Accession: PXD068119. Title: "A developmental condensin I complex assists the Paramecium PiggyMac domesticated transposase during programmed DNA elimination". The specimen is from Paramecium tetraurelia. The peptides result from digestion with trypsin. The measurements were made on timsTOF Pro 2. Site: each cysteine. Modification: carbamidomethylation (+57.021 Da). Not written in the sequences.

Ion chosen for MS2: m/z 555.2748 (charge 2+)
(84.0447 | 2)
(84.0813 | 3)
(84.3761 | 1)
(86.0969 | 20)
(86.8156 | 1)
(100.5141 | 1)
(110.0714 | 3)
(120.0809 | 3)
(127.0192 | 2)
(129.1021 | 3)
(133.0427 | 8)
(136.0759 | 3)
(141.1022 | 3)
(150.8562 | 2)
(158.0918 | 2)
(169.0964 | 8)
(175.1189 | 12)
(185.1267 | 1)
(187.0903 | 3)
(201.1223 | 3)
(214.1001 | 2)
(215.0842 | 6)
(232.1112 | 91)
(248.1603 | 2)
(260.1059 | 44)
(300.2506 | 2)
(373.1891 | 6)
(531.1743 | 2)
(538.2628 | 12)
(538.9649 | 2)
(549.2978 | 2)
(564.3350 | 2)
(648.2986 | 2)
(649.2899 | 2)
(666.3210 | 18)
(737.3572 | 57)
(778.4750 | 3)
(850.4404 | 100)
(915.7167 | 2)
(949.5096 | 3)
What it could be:
  CVIAQSFER (99%)
Calculated mass: 1108.5335 Da | Explained intensity: 86% | Cleavages seen: 6 of 8 | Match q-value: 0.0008
Fragment assignments: immonium E-H2O = 84.0447; immonium L/I = 86.0969; immonium F = 120.0809; a1 = 133.0427; y1-NH3 = 158.0918; y1 = 175.1189; internal IA = 185.1267; a2 = 232.1112; b2 = 260.1059; b3 = 373.1891; y4 = 538.2628; y5-NH3 = 649.2899; y5 = 666.3210; y6 = 737.3572; y7 = 850.4404; y8 = 949.5096